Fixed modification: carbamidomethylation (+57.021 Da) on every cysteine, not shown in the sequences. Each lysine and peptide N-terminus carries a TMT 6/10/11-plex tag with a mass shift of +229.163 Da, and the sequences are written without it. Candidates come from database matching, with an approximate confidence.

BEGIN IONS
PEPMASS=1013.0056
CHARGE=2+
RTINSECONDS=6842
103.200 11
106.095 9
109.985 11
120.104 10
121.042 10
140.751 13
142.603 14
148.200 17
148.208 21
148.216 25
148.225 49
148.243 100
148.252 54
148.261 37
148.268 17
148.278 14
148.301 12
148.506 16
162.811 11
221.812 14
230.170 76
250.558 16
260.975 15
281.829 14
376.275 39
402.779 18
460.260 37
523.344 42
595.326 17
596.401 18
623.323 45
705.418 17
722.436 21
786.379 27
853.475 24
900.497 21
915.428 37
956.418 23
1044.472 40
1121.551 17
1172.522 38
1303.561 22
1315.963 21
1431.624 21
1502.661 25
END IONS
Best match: TEYYEEQMQAFK
Reliability: near certain
Error: -0.0 ppm | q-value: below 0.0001 | Species: Felis catus | Observed mass: 2023.997 Da
Annotation: 230.17 (cleaved tag) | 376.28 (y1) | 460.26 (b2) | 523.34 (y2) | 595.33 (a3) | 623.32 (b3) | 705.42 (y4-NH3) | 722.44 (y4) | 786.38 (b4) | 853.48 (y5) | 915.43 (b5) | 1044.47 (b6) | 1172.52 (b7) | 1303.56 (b8) | 1431.62 (b9) | 1502.66 (b10)

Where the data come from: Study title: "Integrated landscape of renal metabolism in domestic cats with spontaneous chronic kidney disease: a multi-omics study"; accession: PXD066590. Biological source: Felis catus. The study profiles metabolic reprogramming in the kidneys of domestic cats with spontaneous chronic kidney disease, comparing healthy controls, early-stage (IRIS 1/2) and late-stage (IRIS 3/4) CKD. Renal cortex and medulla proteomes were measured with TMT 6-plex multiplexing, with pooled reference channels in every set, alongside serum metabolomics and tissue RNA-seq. Sample details: material: kidney cortex. Protease used: trypsin. Instrument = Orbitrap Fusion Lumos.